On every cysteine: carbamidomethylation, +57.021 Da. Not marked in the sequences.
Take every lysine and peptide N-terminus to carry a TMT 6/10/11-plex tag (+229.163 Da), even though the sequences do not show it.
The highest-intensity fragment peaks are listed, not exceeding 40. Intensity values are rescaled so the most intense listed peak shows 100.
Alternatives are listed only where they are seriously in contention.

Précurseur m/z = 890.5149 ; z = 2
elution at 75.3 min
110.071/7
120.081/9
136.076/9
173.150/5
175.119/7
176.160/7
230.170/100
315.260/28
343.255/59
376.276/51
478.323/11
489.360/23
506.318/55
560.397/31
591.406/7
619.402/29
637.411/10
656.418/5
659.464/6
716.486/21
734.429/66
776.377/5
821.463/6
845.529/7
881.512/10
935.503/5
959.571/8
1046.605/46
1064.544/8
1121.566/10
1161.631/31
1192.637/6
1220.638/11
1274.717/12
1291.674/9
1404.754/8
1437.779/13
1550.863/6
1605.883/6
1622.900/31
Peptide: LYLN[+0.9840]SNEGVAIK (confidence 99%)
Calculated mass: 1779.0184 Da
Mass error: -1.8 ppm
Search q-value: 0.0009
Neutral mass: 1779.015 Da
Residues whose order the peaks leave open: none
Fragment annotation:
136.076  immonium Y
230.170  whole tag
315.260  a1
343.255  b1
376.276  y1
478.323  a2
489.360  y2
506.318  b2
560.397  y3
591.406  a3
619.402  b3
659.464  y4
716.486  y5
734.429  b4
821.463  b5
845.529  y6
881.512  precursor-H2O^2
935.503  b6
959.571  y7
1046.605  y8
1064.544  b7
1121.566  b8
1161.631  y9
1192.637  a9
1220.638  b9
1274.717  y10
1291.674  b10
1404.754  b11
1437.779  y11

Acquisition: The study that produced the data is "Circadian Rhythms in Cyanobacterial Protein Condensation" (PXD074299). The sample is from Synechococcus elongatus PCC 7942 = FACHB-805. The study asks how the circadian clock controls glycogen metabolism in the cyanobacterium Synechococcus elongatus PCC 7942, focusing on rhythmic condensation of glycogen synthase GlgA. Cells collected at dawn and dusk were separated into insoluble pellet and soluble supernatant fractions, and their proteomes were compared by TMT-labelled quantitative proteomics. Experimental condition: strain: PCC 7942; time: dawn; extract: soluble supernatant fraction. Protein digestion was performed with trypsin. The instrument in this experiment was Orbitrap Fusion Lumos; ions were fragmented by HCD.